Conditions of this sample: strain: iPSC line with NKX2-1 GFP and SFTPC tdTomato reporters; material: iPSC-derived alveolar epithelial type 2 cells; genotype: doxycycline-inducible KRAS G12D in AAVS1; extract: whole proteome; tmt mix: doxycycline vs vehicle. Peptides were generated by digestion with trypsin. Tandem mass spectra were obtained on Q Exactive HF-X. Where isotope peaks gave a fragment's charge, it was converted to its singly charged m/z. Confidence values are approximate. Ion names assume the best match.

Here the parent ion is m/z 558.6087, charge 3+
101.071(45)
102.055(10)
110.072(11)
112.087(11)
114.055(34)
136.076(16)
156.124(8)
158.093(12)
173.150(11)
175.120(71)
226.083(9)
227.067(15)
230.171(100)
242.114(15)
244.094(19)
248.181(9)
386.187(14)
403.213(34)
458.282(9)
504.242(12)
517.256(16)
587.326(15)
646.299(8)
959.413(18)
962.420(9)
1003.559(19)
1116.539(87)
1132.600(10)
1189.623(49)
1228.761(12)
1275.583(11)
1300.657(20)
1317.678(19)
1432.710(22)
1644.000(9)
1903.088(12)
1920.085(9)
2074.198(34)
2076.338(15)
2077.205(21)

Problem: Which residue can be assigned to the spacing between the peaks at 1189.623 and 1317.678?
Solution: Gap 128.055: glutamine (Q), residue mass 128.059.

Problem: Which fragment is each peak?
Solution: y1 175.120 | y3 403.213 | y4 517.256 | y5 646.299 | y6 1003.559 | y7 1132.600 | y8 1189.623 | y9 1317.678 | y10 1432.710 | b1 114.055 | b2 242.114 | y1-17 158.093 | y3-17 386.187 | y9-17 1300.657 | immonium Q 101.071 | immonium E 102.055 | immonium R-17 112.087 | cleaved tag 230.171

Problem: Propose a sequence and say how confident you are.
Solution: (ac)-AQDQGEK(tmt)ENPMR
How sure: 99%

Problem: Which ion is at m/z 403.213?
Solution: The signal at m/z 403.213 corresponds to y3, namely the last 3 residues (PMR), charge 1+.

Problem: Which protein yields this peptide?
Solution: Large ribosomal subunit protein uL5 (RPL11, P62913), residues 2 to 13.

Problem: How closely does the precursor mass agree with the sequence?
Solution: Theory gives m/z 558.6087; the error is then +0.1 ppm.